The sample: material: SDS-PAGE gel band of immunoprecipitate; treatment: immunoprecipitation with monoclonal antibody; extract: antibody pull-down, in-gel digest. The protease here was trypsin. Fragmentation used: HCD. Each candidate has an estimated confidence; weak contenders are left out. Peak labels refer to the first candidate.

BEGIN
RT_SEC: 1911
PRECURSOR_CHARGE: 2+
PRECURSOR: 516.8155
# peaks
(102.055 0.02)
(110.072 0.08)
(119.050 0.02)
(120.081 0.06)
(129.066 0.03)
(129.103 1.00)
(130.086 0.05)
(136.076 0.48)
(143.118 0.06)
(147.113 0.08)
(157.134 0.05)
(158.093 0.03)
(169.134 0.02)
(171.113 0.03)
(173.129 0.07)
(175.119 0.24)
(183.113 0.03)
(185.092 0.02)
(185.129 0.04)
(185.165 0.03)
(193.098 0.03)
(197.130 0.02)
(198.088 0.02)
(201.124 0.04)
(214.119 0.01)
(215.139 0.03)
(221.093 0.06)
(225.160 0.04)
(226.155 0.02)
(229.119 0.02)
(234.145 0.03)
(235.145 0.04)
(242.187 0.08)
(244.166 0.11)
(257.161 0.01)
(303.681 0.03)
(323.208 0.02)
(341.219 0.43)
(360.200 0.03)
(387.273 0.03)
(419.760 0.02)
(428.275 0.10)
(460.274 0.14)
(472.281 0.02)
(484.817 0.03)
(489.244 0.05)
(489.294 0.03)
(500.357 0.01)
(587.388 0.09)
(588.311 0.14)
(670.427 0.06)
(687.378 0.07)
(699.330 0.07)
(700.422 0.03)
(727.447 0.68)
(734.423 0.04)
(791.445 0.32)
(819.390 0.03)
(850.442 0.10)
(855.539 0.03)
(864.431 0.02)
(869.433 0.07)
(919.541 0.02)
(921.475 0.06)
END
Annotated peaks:
y1	175.119
y3	387.273
y4	500.357
y5	587.388
y6	734.423
y7	791.445
y8	919.541
y8 2+	460.274
b2	242.187
y1-NH3	158.093
y2-NH3	257.161
y6-CH4SO	670.427
y7-CH4SO	727.447
y8-CH4SO	855.539
y8-CH4SO 2+	428.275
b2-NH3	225.160
precursor-CH4SO 2+	484.817
Peptide: LKGM[Oxidation]SLLVR (99%)
Mods: oxidation on M4
Molecular formula: C45H85N13O12S
Calculated mass: 1031.6161 Da
Error: +0.3 ppm
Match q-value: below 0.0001
Order not fixed by the main ion series: L7-V8